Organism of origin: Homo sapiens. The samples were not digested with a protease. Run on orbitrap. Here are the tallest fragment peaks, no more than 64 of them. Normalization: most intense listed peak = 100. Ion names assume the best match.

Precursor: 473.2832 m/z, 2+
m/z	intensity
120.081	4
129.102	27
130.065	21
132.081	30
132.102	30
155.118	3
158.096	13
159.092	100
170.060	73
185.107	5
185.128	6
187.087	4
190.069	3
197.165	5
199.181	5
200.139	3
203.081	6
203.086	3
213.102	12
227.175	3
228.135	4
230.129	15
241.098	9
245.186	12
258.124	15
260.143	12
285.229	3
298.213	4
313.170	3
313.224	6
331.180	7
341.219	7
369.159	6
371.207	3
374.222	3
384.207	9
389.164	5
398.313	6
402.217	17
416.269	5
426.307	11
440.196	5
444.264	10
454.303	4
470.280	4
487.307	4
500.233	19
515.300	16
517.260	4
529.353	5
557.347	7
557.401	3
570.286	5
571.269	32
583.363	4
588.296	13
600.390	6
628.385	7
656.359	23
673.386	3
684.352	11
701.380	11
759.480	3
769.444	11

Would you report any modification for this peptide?
The answer is no.

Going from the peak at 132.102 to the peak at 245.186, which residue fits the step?
A gap of 113.084 fits leucine or isoleucine (L/I), residue mass 113.084.

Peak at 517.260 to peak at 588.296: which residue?
Observed 71.036, residue mass 71.037, matched to alanine (A).

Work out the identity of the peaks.
132.102 -> y1, 245.186 -> y2, 557.401 -> y5, 759.480 -> y7, 258.124 -> b2, 389.164 -> b3, 517.260 -> b4, 588.296 -> b5, 701.380 -> b6, 227.175 -> y2-H2O, 500.233 -> b4-NH3, 570.286 -> b5-H2O, 571.269 -> b5-NH3, 684.352 -> b6-NH3, 230.129 -> a2, 673.386 -> a6, 298.213 -> int. ALL, 313.224 -> int. KAL, 331.180 -> int. AMK, 402.217 -> int. AMKA, 426.307 -> int. KALL, 444.264 -> int. MKAL, 159.092 -> Imm-W

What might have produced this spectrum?
WAMKALLI
Estimated probability: 99%
Alternative assignments: none